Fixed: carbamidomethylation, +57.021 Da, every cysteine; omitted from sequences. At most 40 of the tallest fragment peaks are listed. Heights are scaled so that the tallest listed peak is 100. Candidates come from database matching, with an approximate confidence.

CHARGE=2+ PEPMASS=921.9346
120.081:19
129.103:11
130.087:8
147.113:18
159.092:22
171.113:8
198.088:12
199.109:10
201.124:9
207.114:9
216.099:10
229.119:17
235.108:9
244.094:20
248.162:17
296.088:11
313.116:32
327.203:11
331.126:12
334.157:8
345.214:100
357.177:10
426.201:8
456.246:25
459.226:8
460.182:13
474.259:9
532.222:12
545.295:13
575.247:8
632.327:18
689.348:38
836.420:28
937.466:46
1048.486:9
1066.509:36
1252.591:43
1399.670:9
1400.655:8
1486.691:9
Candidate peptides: {"IDQSFWETFGSAEPTK": "near certain"}
Modified residues: none
Matched intensity: 90%
Backbone bonds with an ion: 14 of 15
Protein match: ADP-ribosylation factor GTPase-activating protein 1 (ARFGAP1, Q8N6T3)
Taxon: Homo sapiens
Order not fixed by the main ion series: I1-D2
Peak annotations: 345.214 y3, 937.466 y9, 1252.591 y11, 689.348 y7, 1066.509 y10, 313.116 DQS-H2O internal, 836.420 y8, 456.246 y4-H2O, 159.092 imm(W), 244.094 DQ internal, 120.081 imm(F), 632.327 y6, 147.113 y1, 248.162 y2, 229.119 b2, 545.295 y5, 331.126 DQS internal, 198.088 QS-H2O internal, 327.203 y3-H2O, 129.103 y1-H2O, 216.099 QS internal, 199.109 PT internal, 357.177 b3, 235.108 SF internal, 1399.670 y12, 207.114 SF-CO internal, 1486.691 y13, 474.259 y4, 201.124 a2, 426.201 b4-H2O, 334.157 FW internal, 171.113 PT-CO internal, 130.087 y1-NH3

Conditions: The sample derives from Homo sapiens. Frag. method: HCD.